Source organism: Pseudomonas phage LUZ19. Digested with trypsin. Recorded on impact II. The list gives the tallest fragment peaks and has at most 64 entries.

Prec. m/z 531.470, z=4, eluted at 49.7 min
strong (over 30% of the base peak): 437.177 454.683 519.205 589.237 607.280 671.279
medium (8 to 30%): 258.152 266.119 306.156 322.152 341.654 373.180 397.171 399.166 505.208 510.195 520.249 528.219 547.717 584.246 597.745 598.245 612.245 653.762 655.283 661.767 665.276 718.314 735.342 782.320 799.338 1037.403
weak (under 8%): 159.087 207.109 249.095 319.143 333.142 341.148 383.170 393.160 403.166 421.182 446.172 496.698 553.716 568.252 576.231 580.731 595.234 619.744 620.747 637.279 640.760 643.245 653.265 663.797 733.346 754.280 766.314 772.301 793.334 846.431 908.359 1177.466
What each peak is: 322.152 [y2 +M(ox)R] | 437.177 [y3 +D] | 584.246 [y4 +F] | 671.279 [y5 +S] | 799.338 [y6 +Q] | 528.219 [b4] | 665.276 [b5 +H] | 333.142 [b5^2] | 793.334 [b6 +Q] | 397.171 [b6^2] | 908.359 [b7 +D] | 454.683 [b7^2] | 1037.403 [b8 +E] | 519.205 [b8^2] | 612.245 [b9^2 +W] | 373.180 [y3-64] | 520.249 [y4-64] | 607.280 [y5-64] | 653.265 [y5-18] | 735.342 [y6-64] | 249.095 [b2-17] | 446.172 [b7-17^2] | 510.195 [b8-18^2] | 653.762 [b10-18^2] | 637.279 [a5]
Match: HQFDHQDEWTQSFDM(ox)R [99%]
PTMs: oxidation on M15; Share of listed intensity explained: 60%; Backbone bonds with an ion: 11 of 15; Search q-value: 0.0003; Taxon: Pseudomonas phage; Neutral mass: 2121.851 Da